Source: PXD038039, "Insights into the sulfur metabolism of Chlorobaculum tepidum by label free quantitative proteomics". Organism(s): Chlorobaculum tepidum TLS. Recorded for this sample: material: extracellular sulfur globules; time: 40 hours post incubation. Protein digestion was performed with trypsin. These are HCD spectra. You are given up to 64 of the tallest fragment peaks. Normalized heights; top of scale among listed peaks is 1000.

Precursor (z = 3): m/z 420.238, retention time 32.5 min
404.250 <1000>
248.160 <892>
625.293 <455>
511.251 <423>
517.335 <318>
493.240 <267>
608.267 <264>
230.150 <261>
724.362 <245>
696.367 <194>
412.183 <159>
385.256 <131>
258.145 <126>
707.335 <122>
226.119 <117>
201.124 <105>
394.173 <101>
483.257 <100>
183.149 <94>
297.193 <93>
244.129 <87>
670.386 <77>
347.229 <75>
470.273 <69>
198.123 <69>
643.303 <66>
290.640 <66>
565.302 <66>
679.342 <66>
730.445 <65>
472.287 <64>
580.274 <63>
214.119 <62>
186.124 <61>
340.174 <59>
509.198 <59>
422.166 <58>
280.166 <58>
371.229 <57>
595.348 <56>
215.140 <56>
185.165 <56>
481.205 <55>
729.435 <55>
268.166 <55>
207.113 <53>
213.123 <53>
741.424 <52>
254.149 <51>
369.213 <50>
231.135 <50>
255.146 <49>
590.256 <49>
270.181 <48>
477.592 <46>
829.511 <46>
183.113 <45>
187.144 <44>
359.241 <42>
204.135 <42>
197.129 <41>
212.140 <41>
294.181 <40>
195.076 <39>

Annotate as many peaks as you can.
internal VT-H2O 183.113
internal VN-CO 186.124
internal VT 201.124
internal VN 214.119
y2-H2O 230.150
y2-NH3 231.135
internal DK 244.129
y2 248.160
internal GVT 258.145
internal VLG 270.181
y3 347.229
internal LGVT 371.229
y4 404.250
b4-H2O 412.183
b5-H2O 511.251
y5 517.335
b6-H2O 625.293
b6 643.303
b7-H2O 724.362
y7 730.445
y8 829.511

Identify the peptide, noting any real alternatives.
1. EGDKVNVLGVTK, 0.99

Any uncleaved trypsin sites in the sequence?
Missed sites: 1, after K4.

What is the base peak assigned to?
Peak m/z 404.250 -> y4: the last 4 residues (GVTK), charge 1+.